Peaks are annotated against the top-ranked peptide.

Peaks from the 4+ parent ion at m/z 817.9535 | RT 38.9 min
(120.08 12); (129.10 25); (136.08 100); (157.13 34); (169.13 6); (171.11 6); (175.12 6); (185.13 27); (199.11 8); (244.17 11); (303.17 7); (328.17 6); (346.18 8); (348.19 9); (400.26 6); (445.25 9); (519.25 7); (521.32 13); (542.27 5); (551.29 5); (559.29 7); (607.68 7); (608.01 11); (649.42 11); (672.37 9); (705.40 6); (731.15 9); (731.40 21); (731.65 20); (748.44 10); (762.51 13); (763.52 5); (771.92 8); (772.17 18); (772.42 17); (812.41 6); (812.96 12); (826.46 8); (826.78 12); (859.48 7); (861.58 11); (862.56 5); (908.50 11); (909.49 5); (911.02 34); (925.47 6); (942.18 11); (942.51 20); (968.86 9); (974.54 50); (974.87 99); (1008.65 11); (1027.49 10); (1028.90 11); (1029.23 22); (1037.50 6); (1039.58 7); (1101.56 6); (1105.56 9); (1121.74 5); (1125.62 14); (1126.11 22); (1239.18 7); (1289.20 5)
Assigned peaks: immonium F (120.08) | immonium Y (136.08) | a2 (157.13) | internal-IG (171.11) | y1 (175.12) | b2 (185.13) | internal-PT (199.11) | internal-PTF-H2O (328.17) | internal-PTF (346.18) | b3 (348.19) | b4 (445.25) | y4 (521.32) | internal-PTFVN (559.29) | y16^3 (607.68) | y16^3 isotope (608.01) | y5 (649.42) | internal-PTFVNI (672.37) | y26^4 (731.15) | y26^4 isotope (731.40) | y26^4 2nd isotope (731.65) | y13^2 (748.44) | y6 (762.51) | y27^4 (771.92) | y27^4 isotope (772.17) | y27^4 2nd isotope (772.42) | y14^2 (812.96) | y22^3 (826.46) | y23^3 (859.48) | y7 (861.58) | y24^3 (908.50) | y16^2 (911.02) | y25^3 (942.18) | y25^3 isotope (942.51) | y26^3 (974.54) | y26^3 isotope (974.87) | y8 (1008.65) | y27^3 (1028.90) | y27^3 isotope (1029.23) | y18^2 (1039.58) | y20^2 (1125.62) | y22^2 (1239.18)
Match: ALYPTFVNIGDKEPVEGTSELFVLKFKAR
Confidence: 0.90
Chemical formula: C153H238N36O43 | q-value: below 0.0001 | Protein's organism: Akkermansia muciniphila | Precursor neutral mass: 3267.785 Da | Order not fixed by the main ion series: A1-L2, N8-I9, G10-D11, K12-E13, P14-V15, G17-L21, F26-A28

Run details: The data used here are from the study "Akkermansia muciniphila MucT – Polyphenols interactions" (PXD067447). Material from Akkermansia muciniphila ATCC BAA-835 was analysed. Sample conditions: strain: MucT (ATCC BAA-835); material: cells; medium: basal medium; treatment: vehicle control; time: 21 h. Proteins were cut into peptides with trypsin. Instrument and fragmentation method: Orbitrap Exploris 480, HCD.